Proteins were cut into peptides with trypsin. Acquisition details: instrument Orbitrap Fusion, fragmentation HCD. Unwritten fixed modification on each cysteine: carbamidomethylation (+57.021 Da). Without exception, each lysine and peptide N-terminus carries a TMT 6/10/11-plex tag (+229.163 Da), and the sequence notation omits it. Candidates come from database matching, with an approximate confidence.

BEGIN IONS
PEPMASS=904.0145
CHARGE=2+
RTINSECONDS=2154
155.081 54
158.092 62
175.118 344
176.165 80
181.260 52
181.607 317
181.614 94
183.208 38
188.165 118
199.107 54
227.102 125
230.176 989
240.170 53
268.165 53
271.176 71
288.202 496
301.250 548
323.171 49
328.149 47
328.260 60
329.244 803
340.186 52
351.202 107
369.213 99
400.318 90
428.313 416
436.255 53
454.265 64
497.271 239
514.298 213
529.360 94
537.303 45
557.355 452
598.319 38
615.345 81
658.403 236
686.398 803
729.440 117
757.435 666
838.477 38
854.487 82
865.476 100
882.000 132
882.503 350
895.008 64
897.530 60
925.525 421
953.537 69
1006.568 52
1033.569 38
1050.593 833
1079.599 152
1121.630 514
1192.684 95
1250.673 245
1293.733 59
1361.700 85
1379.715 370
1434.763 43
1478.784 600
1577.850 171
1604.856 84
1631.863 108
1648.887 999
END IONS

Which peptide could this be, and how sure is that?
VVEEAPAPGITPELR
Confidence in the match: 0.99

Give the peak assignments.
internal PG at 155.081 | y1-NH3 at 158.092 | y1 at 175.118 | internal TP at 199.107 | internal PE at 227.102 | internal PGI at 268.165 | y2-NH3 at 271.176 | y2 at 288.202 | a1 at 301.250 | internal PAPG at 323.171 | internal TPE at 328.149 | b1 at 329.244 | internal PEL at 340.186 | internal PGIT at 369.213 | a2 at 400.318 | b2 at 428.313 | internal PAPGI at 436.255 | y4-NH3 at 497.271 | y4 at 514.298 | a3 at 529.360 | internal PAPGIT at 537.303 | b3 at 557.355 | y5-NH3 at 598.319 | y5 at 615.345 | b4 at 686.398 | b5 at 757.435 | b6 at 854.487 | y8-NH3 at 865.476 | y8 at 882.503 | prec-H2O++ at 895.008 | b7 at 925.525 | y9 at 953.537 | y10-NH3 at 1033.569 | y10 at 1050.593 | b9 at 1079.599 | y11 at 1121.630 | b10 at 1192.684 | y12 at 1250.673 | b11 at 1293.733 | y13-H2O at 1361.700 | y13 at 1379.715 | y14 at 1478.784

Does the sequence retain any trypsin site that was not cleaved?
It has none.

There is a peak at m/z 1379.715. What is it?
The peak at m/z 1379.715 comes from y13, that is, the last 13 residues (EEAPAPGITPELR), charge 1+.

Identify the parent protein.
Biotin carboxylase (accC, Q8X9B6), residues 239 to 253.